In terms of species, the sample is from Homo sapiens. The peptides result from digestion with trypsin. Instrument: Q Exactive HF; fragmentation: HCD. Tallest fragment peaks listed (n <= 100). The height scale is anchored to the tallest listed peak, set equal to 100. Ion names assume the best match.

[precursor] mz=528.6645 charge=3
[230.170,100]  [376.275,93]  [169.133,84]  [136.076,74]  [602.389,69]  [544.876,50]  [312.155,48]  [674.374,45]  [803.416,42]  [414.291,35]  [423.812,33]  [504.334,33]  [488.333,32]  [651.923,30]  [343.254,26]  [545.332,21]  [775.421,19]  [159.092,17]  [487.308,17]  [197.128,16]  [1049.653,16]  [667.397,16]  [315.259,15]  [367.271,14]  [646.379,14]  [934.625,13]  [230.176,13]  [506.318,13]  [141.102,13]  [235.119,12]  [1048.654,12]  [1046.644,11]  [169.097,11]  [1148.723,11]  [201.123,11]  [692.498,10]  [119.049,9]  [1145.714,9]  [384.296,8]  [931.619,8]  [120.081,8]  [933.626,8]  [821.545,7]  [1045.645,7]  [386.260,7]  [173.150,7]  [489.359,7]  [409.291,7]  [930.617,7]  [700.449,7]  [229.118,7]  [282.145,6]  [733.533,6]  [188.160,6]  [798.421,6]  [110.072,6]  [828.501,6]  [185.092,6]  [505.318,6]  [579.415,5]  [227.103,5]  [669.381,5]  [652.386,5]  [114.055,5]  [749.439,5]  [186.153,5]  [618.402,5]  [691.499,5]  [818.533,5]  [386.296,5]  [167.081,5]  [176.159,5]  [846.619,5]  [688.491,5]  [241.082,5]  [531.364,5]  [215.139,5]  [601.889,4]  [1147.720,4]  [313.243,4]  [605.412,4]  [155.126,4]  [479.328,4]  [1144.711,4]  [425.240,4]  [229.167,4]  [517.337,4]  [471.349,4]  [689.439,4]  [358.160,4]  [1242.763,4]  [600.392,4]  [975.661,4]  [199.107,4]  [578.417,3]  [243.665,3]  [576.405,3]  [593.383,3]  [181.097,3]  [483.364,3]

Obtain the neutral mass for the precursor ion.
1582.972 Da. Working: subtract the proton mass 1.00728 from the m/z, then multiply by 3.

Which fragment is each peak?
{"y1 +K(tmt)": 376.275, "y2 +K(tmt)": 733.533, "y2^2": 367.271, "y3 +L": 846.619, "y3^2": 423.812, "y4 +E": 975.661, "y4^2": 488.333, "y5^2 +L": 544.876, "y6^2 +D": 602.389, "y7^2 +V": 651.923, "y8^2 +P": 700.449, "b1 +(ac)-A": 114.055, "b2 +A": 185.092, "b3 +P": 282.145, "y4-18^2": 479.328, "y6-18^2": 593.383, "b2-18": 167.081, "internal PVD": 312.155, "internal DLE": 358.160, "internal PVDL": 425.240, "internal ELK(tmt)": 600.392, "cleaved tag": 230.170}

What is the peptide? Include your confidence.
(ac)-AAPVDLELK(tmt)K(tmt) 99%

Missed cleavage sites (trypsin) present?
The enzyme failed to cut after K9, giving a count of 1.

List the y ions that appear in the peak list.
y1, y2, y3, y4, y5, y6, y7 and y8.